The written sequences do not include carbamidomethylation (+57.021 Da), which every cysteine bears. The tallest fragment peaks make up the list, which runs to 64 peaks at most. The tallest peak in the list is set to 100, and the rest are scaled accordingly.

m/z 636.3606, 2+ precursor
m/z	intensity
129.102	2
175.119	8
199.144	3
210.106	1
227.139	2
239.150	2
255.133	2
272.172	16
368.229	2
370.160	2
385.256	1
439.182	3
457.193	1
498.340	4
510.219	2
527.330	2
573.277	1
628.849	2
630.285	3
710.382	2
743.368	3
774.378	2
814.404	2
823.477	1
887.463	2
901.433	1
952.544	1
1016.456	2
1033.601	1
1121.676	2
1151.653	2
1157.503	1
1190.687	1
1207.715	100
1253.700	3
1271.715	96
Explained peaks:
y1 175.119
y3 385.256
y4 498.340
b6 774.378
b7 887.463
y3-NH3 368.229
y8-CH4SO 952.544
b2-NH3 239.150
b6-CH4SO 710.382
b9-CH4SO 1033.601
precursor 1271.715
Possible sequences:
1. VREM(ox)IELPLR, 90%
Chemical formula: C55H98N16O16S | Monoisotopic mass: 1270.7067 Da | Bonds covered: 3 of 9 | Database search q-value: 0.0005 | Protein's organism: Candidatus Nitrosocaldus | Precursor neutral mass: 1270.707 Da

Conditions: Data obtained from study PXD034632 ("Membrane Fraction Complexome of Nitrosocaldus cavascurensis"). This sample is of Candidatus Nitrosocaldus cavascurensis origin. Sample details: material: cell membrane fraction; medium: freshwater medium with 1 mM ammonium chloride and 1 mM pyruvate; setting: bioreactor batch culture at 68 °C, pH 7.0; extract: n-dodecyl-beta-D-maltoside solubilized membrane proteins, blue-native PAGE gel bands. Protease used: trypsin. MS/MS acquired on Q Exactive HF. Fragments with a clear isotope pattern were recalculated as singly charged ions.